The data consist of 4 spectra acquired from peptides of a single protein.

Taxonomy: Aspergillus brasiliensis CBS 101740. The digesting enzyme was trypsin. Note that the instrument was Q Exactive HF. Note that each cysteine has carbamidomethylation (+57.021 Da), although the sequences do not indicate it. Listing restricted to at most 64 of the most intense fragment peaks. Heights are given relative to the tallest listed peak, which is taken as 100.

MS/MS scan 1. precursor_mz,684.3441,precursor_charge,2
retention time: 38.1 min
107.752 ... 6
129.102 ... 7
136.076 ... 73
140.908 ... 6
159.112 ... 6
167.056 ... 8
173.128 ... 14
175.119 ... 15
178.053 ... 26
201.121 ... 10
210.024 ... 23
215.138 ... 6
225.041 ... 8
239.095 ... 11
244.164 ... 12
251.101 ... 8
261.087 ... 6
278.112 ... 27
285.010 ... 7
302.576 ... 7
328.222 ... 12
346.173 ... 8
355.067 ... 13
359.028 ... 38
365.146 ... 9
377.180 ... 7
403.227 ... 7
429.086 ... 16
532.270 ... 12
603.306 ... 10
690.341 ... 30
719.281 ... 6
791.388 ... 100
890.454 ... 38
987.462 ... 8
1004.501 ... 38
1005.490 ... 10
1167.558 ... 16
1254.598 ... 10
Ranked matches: {"LSYNVTSAEVER": "99%"}
Labelled peaks: 136.076: immonium Y; 173.128: a2; 175.119: y1; 201.121: b2; 251.101: int(SY); 278.112: int(YN); 346.173: b3-H2O; 365.146: int(SYN); 377.180: int(YNV); 403.227: y3; 532.270: y4; 603.306: y5; 690.341: y6; 791.388: y7; 890.454: y8; 987.462: y9-NH3; 1004.501: y9; 1167.558: y10; 1254.598: y11

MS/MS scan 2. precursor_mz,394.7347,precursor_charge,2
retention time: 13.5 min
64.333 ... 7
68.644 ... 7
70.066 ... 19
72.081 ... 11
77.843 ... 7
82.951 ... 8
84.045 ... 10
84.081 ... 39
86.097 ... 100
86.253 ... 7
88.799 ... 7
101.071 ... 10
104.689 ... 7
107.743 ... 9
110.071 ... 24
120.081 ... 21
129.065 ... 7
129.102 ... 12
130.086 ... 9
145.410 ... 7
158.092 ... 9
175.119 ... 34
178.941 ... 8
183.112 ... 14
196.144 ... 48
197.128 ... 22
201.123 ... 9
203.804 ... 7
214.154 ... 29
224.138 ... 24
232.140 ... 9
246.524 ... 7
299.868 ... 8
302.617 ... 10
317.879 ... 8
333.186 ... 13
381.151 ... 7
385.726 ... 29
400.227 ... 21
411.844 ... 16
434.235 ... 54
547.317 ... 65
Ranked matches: {"QIITTGR": "99%"}
Labelled peaks: 84.045: immonium Q-NH3; 86.097: immonium L/I; 101.071: a1; 158.092: y1-NH3; 175.119: y1; 214.154: a2; 224.138: b2-H2O; 232.140: y2; 333.186: y3; 385.726: prec-H2O++; 434.235: y4; 547.317: y5

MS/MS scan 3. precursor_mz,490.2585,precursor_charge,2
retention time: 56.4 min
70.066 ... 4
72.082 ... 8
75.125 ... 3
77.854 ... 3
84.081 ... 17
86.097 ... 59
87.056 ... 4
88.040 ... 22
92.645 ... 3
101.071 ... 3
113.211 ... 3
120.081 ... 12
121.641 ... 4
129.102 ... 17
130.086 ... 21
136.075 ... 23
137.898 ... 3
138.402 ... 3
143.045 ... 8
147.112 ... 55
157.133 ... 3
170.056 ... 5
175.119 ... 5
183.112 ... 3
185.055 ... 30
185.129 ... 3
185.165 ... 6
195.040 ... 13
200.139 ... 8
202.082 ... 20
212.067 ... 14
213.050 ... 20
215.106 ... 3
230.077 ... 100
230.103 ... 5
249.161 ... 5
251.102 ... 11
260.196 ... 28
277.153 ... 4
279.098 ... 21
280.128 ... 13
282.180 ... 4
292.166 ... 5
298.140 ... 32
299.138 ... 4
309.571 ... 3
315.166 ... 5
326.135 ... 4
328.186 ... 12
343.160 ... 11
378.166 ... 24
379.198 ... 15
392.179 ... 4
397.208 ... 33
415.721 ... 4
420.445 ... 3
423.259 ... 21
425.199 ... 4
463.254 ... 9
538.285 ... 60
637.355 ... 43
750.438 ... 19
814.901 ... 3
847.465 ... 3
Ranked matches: {"DNLVDYIK": "99%"}
Labelled peaks: 72.082: immonium V; 84.081: immonium K-NH3; 86.097: immonium L/I; 87.056: immonium N; 88.040: a1; 129.102: y1-H2O; 130.086: y1-NH3; 136.075: immonium Y; 147.112: y1; 202.082: a2; 212.067: b2-H2O; 213.050: b2-NH3; 230.077: b2; 249.161: int(YI-CO); 251.102: int(DY-CO); 260.196: y2; 277.153: int(YI); 279.098: int(DY); 315.166: a3; 326.135: b3-NH3; 328.186: int(LVD); 343.160: b3; 378.166: int(VDY); 392.179: int(DYI); 423.259: y3; 425.199: b4-NH3; 538.285: y4; 637.355: y5; 750.438: y6

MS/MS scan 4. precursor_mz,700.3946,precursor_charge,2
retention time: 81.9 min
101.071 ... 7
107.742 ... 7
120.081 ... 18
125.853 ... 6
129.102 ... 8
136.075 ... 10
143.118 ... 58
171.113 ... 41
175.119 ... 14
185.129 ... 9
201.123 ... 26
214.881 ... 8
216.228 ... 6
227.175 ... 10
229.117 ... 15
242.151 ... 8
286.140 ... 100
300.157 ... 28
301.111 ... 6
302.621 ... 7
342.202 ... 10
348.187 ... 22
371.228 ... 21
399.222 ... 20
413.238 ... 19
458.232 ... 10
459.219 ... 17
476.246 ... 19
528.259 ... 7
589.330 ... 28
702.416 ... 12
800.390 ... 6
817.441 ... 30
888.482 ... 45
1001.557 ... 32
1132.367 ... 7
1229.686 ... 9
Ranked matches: {"AVDILADILQNSK": "99%"}
Labelled peaks: 101.071: immonium Q; 129.102: y1-H2O; 143.118: a2; 171.113: b2; 185.129: int(LA); 201.123: int(DI-CO); 227.175: int(IL); 229.117: int(DI); 242.151: int(LQ); 286.140: b3; 300.157: int(LAD); 342.202: int(DIL); 348.187: y3; 371.228: a4; 399.222: b4; 413.238: int(DILA); 458.232: y4-H2O; 459.219: y4-NH3; 476.246: y4; 589.330: y5; 702.416: y6; 817.441: y7; 888.482: y8; 1001.557: y9; 1229.686: y11

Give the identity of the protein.
mitochondrial processing peptidase (ASPBRDRAFT_52481, A0A1L9URW4).

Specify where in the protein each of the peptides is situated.
AVDILADILQNSK (451-463), DNLVDYIK (522-529), LSYNVTSAEVER (693-704), QIITTGR (730-736).

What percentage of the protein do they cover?
40/794 residues (5%).